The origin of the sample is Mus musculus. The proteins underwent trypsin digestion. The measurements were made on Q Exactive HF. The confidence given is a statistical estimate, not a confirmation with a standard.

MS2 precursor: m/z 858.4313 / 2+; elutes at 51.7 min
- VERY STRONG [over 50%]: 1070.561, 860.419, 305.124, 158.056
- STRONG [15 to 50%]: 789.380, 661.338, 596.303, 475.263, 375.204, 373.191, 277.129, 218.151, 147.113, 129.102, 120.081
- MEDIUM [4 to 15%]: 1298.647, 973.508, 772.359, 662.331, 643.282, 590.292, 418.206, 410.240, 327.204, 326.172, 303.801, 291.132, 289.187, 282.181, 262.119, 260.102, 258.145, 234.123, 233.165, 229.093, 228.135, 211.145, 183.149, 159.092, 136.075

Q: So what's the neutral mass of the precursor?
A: Result 1714.848 Da; calc: (m/z − 1.00728) × 2.

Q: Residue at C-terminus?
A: Lysine, i.e. K.

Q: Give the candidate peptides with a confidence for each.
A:
* [+43.0058]-NFINNPLAQADWAAK: 90%

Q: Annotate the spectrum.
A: 120.081 imm(F) | 129.102 y1-H2O | 147.113 y1 | 158.056 b1 | 159.092 imm(W) | 183.149 internal PL-CO | 211.145 internal PL | 218.151 y2 | 228.135 internal IN | 229.093 internal NN | 277.129 a2 | 282.181 internal PLA | 289.187 y3 | 305.124 b2 | 375.204 internal FIN | 410.240 internal PLAQ | 418.206 b3 | 475.263 y4 | 590.292 y5 | 596.303 internal PLAQAD | 772.359 y7-NH3 | 860.419 y8 | 973.508 y9 | 1070.561 y10 | 1298.647 y12

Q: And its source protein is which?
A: Myosin-9 (Myh9, Q8VDD5), residues 15 to 29.

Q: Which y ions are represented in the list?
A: y1, y2, y3, y4, y5, y8, y9, y10 and y12.